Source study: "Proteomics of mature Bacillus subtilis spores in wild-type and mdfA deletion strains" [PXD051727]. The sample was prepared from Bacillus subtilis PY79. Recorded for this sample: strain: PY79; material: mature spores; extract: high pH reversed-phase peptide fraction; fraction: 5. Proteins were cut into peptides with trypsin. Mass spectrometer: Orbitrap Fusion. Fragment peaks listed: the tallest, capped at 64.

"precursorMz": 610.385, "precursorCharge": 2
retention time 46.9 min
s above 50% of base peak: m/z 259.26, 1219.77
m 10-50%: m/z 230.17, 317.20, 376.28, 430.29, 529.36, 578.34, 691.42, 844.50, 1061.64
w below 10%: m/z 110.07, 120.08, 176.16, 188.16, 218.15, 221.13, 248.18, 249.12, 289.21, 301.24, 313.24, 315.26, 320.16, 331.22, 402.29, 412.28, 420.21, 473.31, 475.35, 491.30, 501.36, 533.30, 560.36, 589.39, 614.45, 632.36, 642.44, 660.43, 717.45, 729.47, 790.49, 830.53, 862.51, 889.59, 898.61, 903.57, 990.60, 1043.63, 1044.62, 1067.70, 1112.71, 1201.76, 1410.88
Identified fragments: 376.28 is y(1) +K[TMT6plex], 491.30 is y(2) +D, 578.34 is y(3) +S, 691.42 is y(4) +I, 790.49 is y(5) +V, 903.57 is y(6) +L, 317.20 is b(1) +[TMT6plex]-S, 430.29 is b(2) +L, 529.36 is b(3) +V, 642.44 is b(4) +I, 729.47 is b(5) +S, 844.50 is b(6) +D, 412.28 is b(2)-18, 289.21 is a(1), 402.29 is a(2), 501.36 is a(3), 614.45 is a(4), 1219.77 is precursor, 230.17 is tag ion
Top hit: [TMT6plex]-SLVISDK[TMT6plex] (99%)
Molecular formula: C49[13C]8H100N10[15N]2O16; Bond coverage: 6 of 6; Protein: Uncharacterized protein YwlB (ywlB, P39152); Residues: 65-71; Neutral mass: 1218.755 Da; Residues whose order the peaks leave open: none